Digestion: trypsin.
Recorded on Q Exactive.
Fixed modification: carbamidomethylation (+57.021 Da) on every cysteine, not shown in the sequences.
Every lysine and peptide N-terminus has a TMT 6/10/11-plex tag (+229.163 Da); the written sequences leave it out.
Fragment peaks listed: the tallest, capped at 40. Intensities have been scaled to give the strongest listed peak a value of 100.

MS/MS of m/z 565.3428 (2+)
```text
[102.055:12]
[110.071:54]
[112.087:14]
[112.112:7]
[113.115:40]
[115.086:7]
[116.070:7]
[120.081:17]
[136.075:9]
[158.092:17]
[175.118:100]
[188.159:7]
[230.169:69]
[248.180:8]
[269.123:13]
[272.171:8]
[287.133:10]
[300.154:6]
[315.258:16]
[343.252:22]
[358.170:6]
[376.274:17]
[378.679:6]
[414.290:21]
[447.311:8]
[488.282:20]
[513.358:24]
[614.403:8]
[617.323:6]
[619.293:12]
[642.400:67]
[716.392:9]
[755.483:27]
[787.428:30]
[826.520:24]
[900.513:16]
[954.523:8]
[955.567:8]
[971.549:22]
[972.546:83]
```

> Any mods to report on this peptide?
No modification to report.

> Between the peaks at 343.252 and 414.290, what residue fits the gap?
The residue matching the gap of 71.038 is alanine (A), residue mass 71.037.

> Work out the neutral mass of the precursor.
The expression (m/z − 1.00728) × 2 evaluates to 1128.671 Da.

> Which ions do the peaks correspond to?
175.118 -> y1 | 488.282 -> y4 | 617.323 -> y5 | 716.392 -> y6 | 787.428 -> y7 | 343.252 -> b1 | 414.290 -> b2 | 513.358 -> b3 | 642.400 -> b4 | 755.483 -> b5 | 826.520 -> b6 | 955.567 -> b7 | 158.092 -> y1-17 | 287.133 -> y2-17 | 358.170 -> y3-17 | 315.258 -> a1 | 614.403 -> a4 | 300.154 -> int(AVE) | 102.055 -> immonium E | 112.087 -> immonium R-17 | 230.169 -> whole tag

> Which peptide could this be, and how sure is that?
LAVELAER
Probability correct: 99%
Alternative assignments: n/a

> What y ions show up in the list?
y1, y4, y5, y6 and y7.

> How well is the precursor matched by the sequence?
Theory gives m/z 565.3426; the error is then +0.4 ppm.

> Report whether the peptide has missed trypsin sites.
Count: 0.

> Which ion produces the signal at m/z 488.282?
The ion y4 gives the peak at m/z 488.282; it corresponds to the last 4 residues (LAER), charge 1+.